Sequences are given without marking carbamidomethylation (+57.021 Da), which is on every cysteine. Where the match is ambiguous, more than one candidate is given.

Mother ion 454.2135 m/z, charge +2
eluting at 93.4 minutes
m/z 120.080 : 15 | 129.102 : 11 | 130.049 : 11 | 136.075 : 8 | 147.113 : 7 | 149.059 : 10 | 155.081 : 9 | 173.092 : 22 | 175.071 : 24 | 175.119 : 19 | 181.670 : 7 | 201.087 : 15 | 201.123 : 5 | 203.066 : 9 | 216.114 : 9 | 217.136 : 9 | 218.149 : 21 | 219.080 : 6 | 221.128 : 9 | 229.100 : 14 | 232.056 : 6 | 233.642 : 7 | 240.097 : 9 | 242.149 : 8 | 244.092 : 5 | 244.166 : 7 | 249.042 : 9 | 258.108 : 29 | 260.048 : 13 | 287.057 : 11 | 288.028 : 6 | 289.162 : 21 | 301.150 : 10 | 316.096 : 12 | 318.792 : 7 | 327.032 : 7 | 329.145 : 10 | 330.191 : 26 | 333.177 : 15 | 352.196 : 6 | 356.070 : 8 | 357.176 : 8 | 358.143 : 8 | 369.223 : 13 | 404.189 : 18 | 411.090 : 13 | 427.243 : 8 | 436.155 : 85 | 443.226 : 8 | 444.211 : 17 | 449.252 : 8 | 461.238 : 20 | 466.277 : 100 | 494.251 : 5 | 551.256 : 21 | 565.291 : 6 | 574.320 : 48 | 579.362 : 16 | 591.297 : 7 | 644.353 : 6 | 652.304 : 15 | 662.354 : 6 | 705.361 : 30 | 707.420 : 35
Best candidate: DSMLQDAK
Probability: 0.99
Mods: none
Chemical formula: C36H62N10O15S
Monoisotopic mass: 906.4117 Da
Mass error: +0.8 ppm
Matched intensity: 24%
Bond coverage: 6 of 7
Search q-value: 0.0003
Residues whose order the peaks leave open: D1-S2
Peak assignments:
m/z 129.102: y1-H2O
m/z 147.113: y1
m/z 175.071: a2
m/z 201.123: y2-NH3
m/z 203.066: b2
m/z 218.149: y2
m/z 316.096: b3-H2O
m/z 333.177: y3
m/z 357.176: LQD internal
m/z 443.226: y4-H2O
m/z 444.211: y4-NH3
m/z 461.238: y4
m/z 574.320: y5
m/z 705.361: y6
Likely co-fragmented peptide: AEGALPPPR (2+, m/z 454.25): y1 175.119, b2 201.087, b3 258.108, b4 329.145, y3 369.223, y4 466.277, y5 579.362, y7 707.420

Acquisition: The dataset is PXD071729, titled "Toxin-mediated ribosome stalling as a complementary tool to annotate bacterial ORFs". The sample was obtained from Mycobacterium tuberculosis H37Rv. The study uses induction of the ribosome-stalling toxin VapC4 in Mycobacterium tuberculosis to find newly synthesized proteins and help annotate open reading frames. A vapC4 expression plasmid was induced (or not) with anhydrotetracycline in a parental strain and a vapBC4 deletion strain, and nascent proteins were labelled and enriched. The digestion used trypsin. The data come from Orbitrap Eclipse.